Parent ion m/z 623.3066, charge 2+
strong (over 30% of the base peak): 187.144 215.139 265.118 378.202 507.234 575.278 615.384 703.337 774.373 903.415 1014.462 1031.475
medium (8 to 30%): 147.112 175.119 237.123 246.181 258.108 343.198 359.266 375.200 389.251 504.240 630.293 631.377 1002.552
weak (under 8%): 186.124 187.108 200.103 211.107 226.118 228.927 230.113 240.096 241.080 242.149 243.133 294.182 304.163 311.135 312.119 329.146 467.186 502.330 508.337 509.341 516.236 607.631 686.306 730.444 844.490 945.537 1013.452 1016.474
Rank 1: TLQEAQAEAER (near certain)
Mods: none
Precursor mass error: -0.8 ppm
Intensity explained: 60%
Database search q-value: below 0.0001
Protein: FHA domain-containing protein (B9G79_12875, A0A1Z3NAB8)
Precursor neutral mass: 1244.599 Da
Stretches of unproven order: T1-L2
Ions assigned: 175.119 (y1), 187.144 (a2), 200.103 (int(AQ)), 215.139 (b2), 230.113 (int(QE-CO)), 240.096 (int(QE-H2O)), 242.149 (int(LQ)), 258.108 (int(QE)), 304.163 (y2), 311.135 (int(QEA-H2O)), 329.146 (int(QEA)), 343.198 (b3), 375.200 (y3), 504.240 (y4), 507.234 (y9-H2O^2+), 516.236 (y9^2+), 575.278 (y5), 686.306 (y6-NH3), 703.337 (y6), 774.373 (y7), 903.415 (y8), 1031.475 (y9)

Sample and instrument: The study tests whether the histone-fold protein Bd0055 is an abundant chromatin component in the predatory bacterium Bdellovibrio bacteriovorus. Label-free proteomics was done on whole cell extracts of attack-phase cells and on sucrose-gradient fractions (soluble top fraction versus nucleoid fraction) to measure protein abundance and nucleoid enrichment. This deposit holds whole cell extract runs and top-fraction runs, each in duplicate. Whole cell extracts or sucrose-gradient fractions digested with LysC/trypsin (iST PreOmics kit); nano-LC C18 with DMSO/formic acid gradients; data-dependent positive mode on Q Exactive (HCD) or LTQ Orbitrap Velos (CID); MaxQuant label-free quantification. Sample details: organism: Bdellovibrio bacteriovorus; material: cells; extract: whole cell extract; method: Q Exactive, HCD, 120 min gradient. Protease used: trypsin. Acquired with HCD fragmentation.